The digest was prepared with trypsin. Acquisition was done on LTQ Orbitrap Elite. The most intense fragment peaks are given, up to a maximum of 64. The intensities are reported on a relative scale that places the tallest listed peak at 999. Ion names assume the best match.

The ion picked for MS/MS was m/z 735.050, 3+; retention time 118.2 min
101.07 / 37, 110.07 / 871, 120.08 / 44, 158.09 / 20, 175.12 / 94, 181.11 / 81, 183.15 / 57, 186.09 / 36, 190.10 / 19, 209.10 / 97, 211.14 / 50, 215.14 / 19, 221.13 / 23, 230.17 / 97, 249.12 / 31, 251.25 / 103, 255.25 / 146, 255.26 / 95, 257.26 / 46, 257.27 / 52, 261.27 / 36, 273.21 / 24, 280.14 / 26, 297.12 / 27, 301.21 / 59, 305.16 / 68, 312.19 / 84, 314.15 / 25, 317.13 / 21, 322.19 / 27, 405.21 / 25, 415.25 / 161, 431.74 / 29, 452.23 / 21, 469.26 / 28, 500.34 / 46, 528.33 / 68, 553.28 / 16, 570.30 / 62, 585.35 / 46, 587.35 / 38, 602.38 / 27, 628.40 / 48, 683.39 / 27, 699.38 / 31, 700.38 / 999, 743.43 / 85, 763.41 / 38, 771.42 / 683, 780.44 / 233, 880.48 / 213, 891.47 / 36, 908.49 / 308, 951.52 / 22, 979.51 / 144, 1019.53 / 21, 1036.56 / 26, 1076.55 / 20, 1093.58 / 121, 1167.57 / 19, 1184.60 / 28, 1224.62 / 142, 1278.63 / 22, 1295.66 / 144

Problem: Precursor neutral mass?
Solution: Multiplying (m/z − 1.00728) by 3 gives a neutral mass of 2202.128 Da.

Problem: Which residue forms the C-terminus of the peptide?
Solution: Arginine, symbol R.

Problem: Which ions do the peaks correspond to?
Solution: 175.12 [y1+], 322.19 [y2+], 469.26 [y3+], 570.30 [y4+], 683.39 [y5+], 780.44 [y6+], 1036.56 [y8+], 1093.58 [y9+], 1224.62 [y10+], 301.21 [b1+], 415.25 [b2+], 528.33 [b3+], 585.35 [b4+], 700.38 [b5+], 771.42 [b6+], 979.51 [b8+], 1167.57 [b10+], 158.09 [y1-NH3+], 305.16 [y2-NH3+], 452.23 [y3-NH3+], 553.28 [y4-NH3+], 763.41 [y6-NH3+], 891.47 [y7-NH3+], 1019.53 [y8-NH3+], 1076.55 [y9-NH3+], 273.21 [a1+], 500.34 [a3+], 743.43 [a6+], 951.52 [a8+], 181.11 [AH-CO internal], 183.15 [PI-CO internal], 186.09 [GQ internal], 209.10 [AH internal], 211.14 [PI internal], 215.14 [IT internal], 221.13 [TF-CO internal], 249.12 [TF internal], 280.14 [AHA internal], 312.19 [PIT internal], 314.15 [GQQ internal], 317.13 [MGQ internal], 101.07 [imm(Q)], 110.07 [imm(H)], 120.08 [imm(F)], 230.17 [tag ion]

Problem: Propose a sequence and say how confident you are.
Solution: {"[+229.1629]-ANIGDAHAMGQQPITFFR": "high"}